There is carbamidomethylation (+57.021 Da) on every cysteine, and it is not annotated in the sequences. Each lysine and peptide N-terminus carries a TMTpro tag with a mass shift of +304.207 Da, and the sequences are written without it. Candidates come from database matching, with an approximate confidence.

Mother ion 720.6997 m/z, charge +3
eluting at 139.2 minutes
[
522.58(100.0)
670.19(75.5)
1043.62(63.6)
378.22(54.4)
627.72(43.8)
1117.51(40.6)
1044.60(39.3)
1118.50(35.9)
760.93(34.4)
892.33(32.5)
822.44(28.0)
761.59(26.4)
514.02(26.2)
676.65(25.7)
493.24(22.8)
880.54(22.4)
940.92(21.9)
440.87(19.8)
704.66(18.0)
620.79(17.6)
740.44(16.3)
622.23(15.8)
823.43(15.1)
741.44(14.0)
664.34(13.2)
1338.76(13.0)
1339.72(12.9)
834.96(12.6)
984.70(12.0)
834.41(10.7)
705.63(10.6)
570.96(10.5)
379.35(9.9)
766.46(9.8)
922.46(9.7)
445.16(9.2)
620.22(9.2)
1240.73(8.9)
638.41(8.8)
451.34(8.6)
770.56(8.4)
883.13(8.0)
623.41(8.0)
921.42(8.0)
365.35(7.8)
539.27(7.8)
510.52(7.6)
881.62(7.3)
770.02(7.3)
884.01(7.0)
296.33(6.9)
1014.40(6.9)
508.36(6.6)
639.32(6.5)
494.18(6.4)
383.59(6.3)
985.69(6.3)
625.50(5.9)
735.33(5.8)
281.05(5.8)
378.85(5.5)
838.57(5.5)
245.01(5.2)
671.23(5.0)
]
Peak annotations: 281.05 y2 +FD; 378.22 y3 +P; 493.24 y4 +D; 622.23 y5 +E; 735.33 y6 +I; 822.44 y7 +S; 921.42 y8 +V; 1117.51 y10 +PV; 539.27 b2 +SF; 638.41 b3 +V; 766.46 b4 +Q; 880.54 b5 +N; 440.87 b5(2+); 1043.62 b6 +Y; 522.58 b6(2+); 570.96 b7(2+) +P; 620.79 b8(2+) +V; 1338.76 b9 +V; 670.19 b9(2+); 770.02 b11(2+) +SI; 834.41 b12(2+) +E; 892.33 b13(2+) +D; 940.92 b14(2+) +P; 704.66 b10-H2O(2+); 760.93 b11-H2O(2+); 883.13 b13-H2O(2+); 494.18 y4 isotope; 623.41 y5 isotope; 823.43 y7 isotope; 881.62 b5 isotope; 1044.60 b6 isotope; 1118.50 y10 isotope; 1339.72 b9 isotope
Peptide: SFVQNYPVVSIEDPFD
Confidence: 99%
Mods: only the fixed ones
Elemental formula: C94[13C]7H147N19[15N]2O31
Theoretical neutral mass: 2159.0747 Da
Intensity explained: 69%
Bond coverage: 13 of 15
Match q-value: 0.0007
Taxon: Mus musculus
Measured neutral mass: 2159.077 Da
Residues whose order the peaks leave open: S1-F2, F15-D16

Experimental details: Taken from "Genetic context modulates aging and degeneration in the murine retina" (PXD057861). Species sampled: Mus musculus. Conditions of this sample: material: retina; mixed conditions: nine mouse strains at 4, 12 and 18 months, both sexes, plus pooled carrier channel. Digestion protease: trypsin. Instrument: Orbitrap Eclipse; fragmentation: CID. Expect fragment mass errors of up to 0.5 m/z.